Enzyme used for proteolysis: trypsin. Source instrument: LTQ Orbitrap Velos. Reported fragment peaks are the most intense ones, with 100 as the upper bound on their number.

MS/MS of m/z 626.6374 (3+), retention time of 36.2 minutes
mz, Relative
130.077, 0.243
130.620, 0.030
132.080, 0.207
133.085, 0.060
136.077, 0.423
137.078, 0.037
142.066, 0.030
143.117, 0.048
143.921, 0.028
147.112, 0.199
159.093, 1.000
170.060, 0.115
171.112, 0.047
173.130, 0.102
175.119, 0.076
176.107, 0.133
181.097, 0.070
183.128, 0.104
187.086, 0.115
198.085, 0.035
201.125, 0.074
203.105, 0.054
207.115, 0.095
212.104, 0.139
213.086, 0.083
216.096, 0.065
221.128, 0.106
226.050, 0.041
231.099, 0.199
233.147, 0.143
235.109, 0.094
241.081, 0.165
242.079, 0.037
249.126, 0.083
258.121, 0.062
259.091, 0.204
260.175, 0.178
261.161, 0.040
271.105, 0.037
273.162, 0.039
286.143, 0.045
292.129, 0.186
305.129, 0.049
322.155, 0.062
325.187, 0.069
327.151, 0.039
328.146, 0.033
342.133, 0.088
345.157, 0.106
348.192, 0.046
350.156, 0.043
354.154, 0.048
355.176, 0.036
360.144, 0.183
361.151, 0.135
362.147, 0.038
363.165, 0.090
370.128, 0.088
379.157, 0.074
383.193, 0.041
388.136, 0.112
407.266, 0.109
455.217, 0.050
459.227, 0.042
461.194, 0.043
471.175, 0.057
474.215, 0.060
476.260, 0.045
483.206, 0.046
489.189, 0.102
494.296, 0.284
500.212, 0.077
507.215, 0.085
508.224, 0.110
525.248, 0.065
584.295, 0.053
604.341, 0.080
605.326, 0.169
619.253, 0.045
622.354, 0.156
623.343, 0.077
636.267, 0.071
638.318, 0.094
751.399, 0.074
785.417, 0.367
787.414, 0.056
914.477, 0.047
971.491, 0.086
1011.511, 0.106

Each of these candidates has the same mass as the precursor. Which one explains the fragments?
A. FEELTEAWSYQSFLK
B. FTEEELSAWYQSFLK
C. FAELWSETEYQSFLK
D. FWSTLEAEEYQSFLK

(B)
Matched b and y ions per candidate: 5 for A, 8 for B, 6 for C and 6 for D.

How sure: 99%
Assigned peaks: 159.093 immonium W, 136.077 immonium Y, 785.417 y6, 494.296 y4, 147.112 y1, 605.326 y5-NH3, 622.354 y5, 388.136 EEE internal, 407.266 y3, 345.157 SAW internal, 221.128 a2, 489.189 b4-H2O, 363.165 QSF internal, 971.491 y7, 507.215 b4, 249.126 b2, 604.341 y5-H2O, 348.192 SFL internal